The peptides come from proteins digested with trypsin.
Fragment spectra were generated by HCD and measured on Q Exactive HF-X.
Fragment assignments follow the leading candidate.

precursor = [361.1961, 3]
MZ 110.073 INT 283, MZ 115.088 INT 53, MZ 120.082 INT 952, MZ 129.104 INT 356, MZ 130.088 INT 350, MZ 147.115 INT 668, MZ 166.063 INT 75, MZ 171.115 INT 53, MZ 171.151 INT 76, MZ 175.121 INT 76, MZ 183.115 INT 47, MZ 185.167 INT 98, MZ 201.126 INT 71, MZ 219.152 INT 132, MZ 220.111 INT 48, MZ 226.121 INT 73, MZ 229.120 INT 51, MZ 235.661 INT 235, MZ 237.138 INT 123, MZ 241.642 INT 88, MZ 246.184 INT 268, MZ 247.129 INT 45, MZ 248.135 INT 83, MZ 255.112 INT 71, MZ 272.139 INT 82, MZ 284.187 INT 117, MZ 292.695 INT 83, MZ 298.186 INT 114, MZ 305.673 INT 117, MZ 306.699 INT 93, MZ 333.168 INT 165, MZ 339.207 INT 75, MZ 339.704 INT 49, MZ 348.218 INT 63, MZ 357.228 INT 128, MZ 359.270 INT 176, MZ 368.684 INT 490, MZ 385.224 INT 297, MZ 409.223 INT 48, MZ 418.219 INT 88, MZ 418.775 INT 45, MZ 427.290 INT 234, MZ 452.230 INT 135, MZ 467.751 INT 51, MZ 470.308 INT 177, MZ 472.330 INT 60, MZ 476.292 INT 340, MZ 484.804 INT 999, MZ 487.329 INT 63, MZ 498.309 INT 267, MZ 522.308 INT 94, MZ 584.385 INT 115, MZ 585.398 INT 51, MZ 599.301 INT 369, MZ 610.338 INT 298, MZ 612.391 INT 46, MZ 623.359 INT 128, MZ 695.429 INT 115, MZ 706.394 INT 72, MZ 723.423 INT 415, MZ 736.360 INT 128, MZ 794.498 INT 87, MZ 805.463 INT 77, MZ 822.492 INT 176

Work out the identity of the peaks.
175.121: y1
452.230: y3
599.301: y4
736.360: y5
368.684: y5^2
418.219: y6^2
467.751: y7^2
272.139: y2-NH3
219.152: a2
110.073: imm H
120.082: imm F

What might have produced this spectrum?
FVVHFYNR [firm, 99%]
Likely also present: LDRLPQLVK/3 at m/z 361.23, with y1 147.115, b2 229.120, y2 246.184, y3 359.270, b3 385.224, y4 487.329, b4 498.309, y5 584.385, b6 723.423